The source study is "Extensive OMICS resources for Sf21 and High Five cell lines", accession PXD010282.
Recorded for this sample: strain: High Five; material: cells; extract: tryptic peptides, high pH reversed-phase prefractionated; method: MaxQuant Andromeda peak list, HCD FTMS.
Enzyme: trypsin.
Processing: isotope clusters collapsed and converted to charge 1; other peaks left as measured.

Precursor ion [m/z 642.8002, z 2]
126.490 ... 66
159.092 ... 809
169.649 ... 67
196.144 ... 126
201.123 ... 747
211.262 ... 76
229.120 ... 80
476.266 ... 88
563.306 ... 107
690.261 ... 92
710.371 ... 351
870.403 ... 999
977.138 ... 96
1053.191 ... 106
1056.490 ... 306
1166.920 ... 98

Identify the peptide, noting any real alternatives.
DLWC[Carbamidomethyl]FSLSEK
Confidence: very high, 99%

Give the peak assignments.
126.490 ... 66 unassigned
159.092 ... 809 immonium W
169.649 ... 67 unassigned
196.144 ... 126 unassigned
201.123 ... 747 a2
211.262 ... 76 unassigned
229.120 ... 80 b2
476.266 ... 88 y4
563.306 ... 107 y5
690.261 ... 92 unassigned
710.371 ... 351 y6
870.403 ... 999 y7
977.138 ... 96 unassigned
1053.191 ... 106 unassigned
1056.490 ... 306 y8
1166.920 ... 98 unassigned

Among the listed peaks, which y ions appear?
y4, y5, y6, y7 and y8.